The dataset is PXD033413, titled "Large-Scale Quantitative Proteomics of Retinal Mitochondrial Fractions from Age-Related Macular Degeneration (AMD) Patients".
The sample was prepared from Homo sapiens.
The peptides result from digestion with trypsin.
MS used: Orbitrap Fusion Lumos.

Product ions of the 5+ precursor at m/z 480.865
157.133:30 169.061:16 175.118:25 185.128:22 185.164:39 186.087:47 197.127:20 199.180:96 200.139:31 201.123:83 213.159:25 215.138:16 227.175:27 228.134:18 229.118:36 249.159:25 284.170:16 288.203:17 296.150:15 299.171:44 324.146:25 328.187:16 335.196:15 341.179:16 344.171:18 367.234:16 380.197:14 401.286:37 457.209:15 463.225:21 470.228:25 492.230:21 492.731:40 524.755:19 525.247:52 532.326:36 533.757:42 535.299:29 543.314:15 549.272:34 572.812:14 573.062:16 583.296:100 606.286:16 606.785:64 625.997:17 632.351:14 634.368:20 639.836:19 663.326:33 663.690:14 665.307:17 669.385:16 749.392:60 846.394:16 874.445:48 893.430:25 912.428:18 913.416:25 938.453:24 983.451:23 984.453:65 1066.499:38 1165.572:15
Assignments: 175.118 y1 +R, 288.203 y2 +I, 401.286 y3 +I, 532.326 y4 +M, 669.385 y5 +H, 335.196 y5++, 938.453 y8 +D[Dehydrated]GD, 1066.499 y9 +Q, 533.757 y9++, 1165.572 y10 +V, 583.296 y10++, 639.836 y11++ +I, 874.445 y15++, 625.997 y16+++ +K, 663.690 y17+++ +L, 185.128 b2 +IA, 299.171 b3 +N, 524.755 y9-H2O++, 525.247 y9-NH3++, 367.234 b7-NH3++, 157.133 a2, 341.179 internal-KPD
Matches:
1. IANLLKPDKEIVQD[Dehydrated]GDHMIIR (prob. 45%)
2. IANLLKPDKEIVQDGD[Dehydrated]HMIIR (prob. 45%)
Positional isomers that this scan does not fully resolve.
Protein: Retinol-binding protein 1 (RBP1, P09455) | Taxon: Homo sapiens